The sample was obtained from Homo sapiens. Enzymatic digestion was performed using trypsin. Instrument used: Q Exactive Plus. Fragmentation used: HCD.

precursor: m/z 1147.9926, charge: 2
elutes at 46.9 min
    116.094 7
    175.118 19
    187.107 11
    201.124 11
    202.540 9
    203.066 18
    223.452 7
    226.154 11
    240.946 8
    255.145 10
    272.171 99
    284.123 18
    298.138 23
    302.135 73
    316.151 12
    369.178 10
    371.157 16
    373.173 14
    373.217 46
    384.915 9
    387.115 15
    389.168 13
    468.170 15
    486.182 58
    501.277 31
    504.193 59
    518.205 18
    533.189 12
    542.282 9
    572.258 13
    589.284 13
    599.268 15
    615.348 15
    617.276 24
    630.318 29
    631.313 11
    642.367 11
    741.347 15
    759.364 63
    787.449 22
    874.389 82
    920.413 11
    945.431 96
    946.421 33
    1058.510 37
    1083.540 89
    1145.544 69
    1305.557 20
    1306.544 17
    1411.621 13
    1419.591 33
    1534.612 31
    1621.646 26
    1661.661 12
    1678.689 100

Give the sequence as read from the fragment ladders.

The precursor's neutral mass is 2293.971 Da, given m/z 1147.9926 and charge 2+.

In the y series, reading runs from the C-terminus and begins at water plus a proton (19.018):
y1 175.118: +156.100 = R
y2 272.171: +97.053 = P
y3 373.217: +101.046 = T
y4 501.277: +128.060 = Q
y5 630.318: +129.041 = E
y6 759.364: +129.046 = E
y7 874.389: +115.025 = D
y8 945.431: +71.042 = A
y9 1058.510: +113.079 = L/I
y10 1145.544: +87.034 = S
y11 1305.557: +160.013 = C(+57.02)
y12 1419.591: +114.034 = N
y14 1621.646: +202.055 = a gap that could be D + S
Taking the last y ion from MH+ leaves 673.33 = an unresolved gap

With a proton (1.007) as the starting point, the b ladder from the N-terminus reads:
b2 203.066: +202.059 = a gap that could be A + M, or D + S
b3 302.135: +99.069 = V
b4 389.168: +87.033 = S
b5 504.193: +115.025 = D
b6 617.276: +113.083 = L/I

Given the precursor mass, the b ion at 617.276 and the y ion at 1621.646 break bonds that are 57.06 apart: G

Sequence with mass gaps: {202.059}VSDLG{202.055}NC(cam)SLADEEQTPR. L = Leu or Ile.

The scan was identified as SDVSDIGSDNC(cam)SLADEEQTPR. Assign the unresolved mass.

202.059: SD, 202.059 by calculation
202.055: SD, 202.059 by calculation
Calculated mass 2293.960 Da; observed 2293.971 Da.

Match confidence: 99%
Ions assigned: 175.118 -> y1 +R | 272.171 -> y2 +P | 373.217 -> y3 +T | 501.277 -> y4 +Q | 630.318 -> y5 +E | 759.364 -> y6 +E | 874.389 -> y7 +D | 945.431 -> y8 +A | 1058.510 -> y9 +L | 1145.544 -> y10 +S | 1305.557 -> y11 +C(cam) | 1419.591 -> y12 +N | 1621.646 -> y14 +SD | 1678.689 -> y15 +G | 203.066 -> b2 +SD | 302.135 -> b3 +V | 389.168 -> b4 +S | 504.193 -> b5 +D | 617.276 -> b6 +I | 255.145 -> y2-NH3 | 741.347 -> y6-H2O | 1661.661 -> y15-NH3 | 284.123 -> b3-H2O | 371.157 -> b4-H2O | 486.182 -> b5-H2O | 599.268 -> b6-H2O | 589.284 -> a6 | 187.107 -> int(VS) | 201.124 -> int(SL) | 298.138 -> int(SDI-H2O) | 316.151 -> int(SDI) | 373.173 -> int(SDIG)